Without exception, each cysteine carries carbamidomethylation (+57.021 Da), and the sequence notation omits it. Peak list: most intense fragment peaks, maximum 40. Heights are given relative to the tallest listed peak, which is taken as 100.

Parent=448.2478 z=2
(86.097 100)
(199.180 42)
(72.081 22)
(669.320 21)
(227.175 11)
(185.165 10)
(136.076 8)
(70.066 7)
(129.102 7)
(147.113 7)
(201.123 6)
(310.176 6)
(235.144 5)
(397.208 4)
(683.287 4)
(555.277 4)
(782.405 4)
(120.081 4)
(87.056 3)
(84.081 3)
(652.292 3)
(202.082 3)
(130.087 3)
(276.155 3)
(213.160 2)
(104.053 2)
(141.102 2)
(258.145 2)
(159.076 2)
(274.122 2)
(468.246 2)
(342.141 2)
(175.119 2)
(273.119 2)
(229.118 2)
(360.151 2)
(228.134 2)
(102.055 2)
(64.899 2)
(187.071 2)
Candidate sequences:
1) LLNSASYK (confidence 99%)
Modified residues: none
Theoretical neutral mass: 894.4811 Da
Residues the ladder does not order: none
Fragment annotation:
imm. K-NH3	84.081
imm. L/I	86.097
imm. N	87.056
y1-H2O	129.102
y1-NH3	130.087
imm. Y	136.076
y1	147.113
internal SA	159.076
a2	199.180
internal NS	202.082
b2	227.175
internal LN	228.134
internal NSA	273.119
y2	310.176
internal NSAS	360.151
y3	397.208
y4	468.246
y5	555.277
y6-NH3	652.292
y6	669.320
y7	782.405

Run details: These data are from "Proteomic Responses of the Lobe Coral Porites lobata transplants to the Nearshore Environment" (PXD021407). The sample was obtained from Porites lobata. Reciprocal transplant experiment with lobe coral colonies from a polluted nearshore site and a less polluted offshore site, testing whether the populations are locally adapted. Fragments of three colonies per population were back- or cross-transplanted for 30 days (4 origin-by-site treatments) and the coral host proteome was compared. Proteins were proteolysed with trypsin. Precursors were fragmented using HCD; instrument: Q Exactive.